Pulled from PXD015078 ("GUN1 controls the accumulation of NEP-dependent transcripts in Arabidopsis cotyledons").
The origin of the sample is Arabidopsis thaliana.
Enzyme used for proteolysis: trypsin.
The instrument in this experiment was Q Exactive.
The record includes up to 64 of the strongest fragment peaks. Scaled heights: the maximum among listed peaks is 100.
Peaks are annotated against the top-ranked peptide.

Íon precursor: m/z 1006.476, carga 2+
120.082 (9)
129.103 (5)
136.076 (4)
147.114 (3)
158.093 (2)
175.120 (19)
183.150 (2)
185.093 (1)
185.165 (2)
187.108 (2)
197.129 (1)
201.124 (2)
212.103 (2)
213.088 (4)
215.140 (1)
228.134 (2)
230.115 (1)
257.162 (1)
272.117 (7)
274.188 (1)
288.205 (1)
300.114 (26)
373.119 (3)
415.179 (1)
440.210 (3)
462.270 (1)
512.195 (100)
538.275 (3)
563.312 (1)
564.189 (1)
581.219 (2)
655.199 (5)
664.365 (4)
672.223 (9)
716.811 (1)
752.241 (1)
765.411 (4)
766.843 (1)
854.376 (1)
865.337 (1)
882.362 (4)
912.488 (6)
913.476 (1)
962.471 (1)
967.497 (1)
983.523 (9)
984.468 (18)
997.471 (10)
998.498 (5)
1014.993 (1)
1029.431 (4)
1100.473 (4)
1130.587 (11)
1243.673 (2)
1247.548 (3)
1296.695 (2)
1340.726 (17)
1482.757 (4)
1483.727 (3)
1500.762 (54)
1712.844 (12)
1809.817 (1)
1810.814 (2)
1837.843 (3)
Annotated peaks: 175.120 [y1]; 274.188 [y2]; 462.270 [y4]; 563.312 [y5]; 664.365 [y6]; 765.411 [y7]; 912.488 [y8]; 983.523 [y9]; 1130.587 [y10]; 1243.673 [y11]; 1340.726 [y12]; 1500.762 [y13]; 1712.844 [y15]; 300.114 [b2]; 512.195 [b4]; 672.223 [b5]; 882.362 [b7]; 1029.431 [b8]; 1100.473 [b9]; 1247.548 [b10]; 1837.843 [b16]; 158.093 [y1-NH3]; 257.162 [y2-NH3]; 1482.757 [y13-H2O]; 1483.727 [y13-NH3]; 655.199 [b5-NH3]; 752.241 [b6-NH3]; 865.337 [b7-NH3]; 716.811 [b12-NH3(2+)]; 766.843 [b13-H2O(2+)]; 272.117 [a2]; 997.471 [p-H2O(2+)]; 185.093 [internal-PD-CO]; 187.108 [internal-SV]; 213.088 [internal-PD]; 373.119 [internal-PDC(+57.02)]; 120.082 [immonium F]
Call: C(+39.99)RPDC(+57.02)PIFAFTTTTSVR
How sure: favoured
Competing matches: none in contention
Observed mass: 2010.937 Da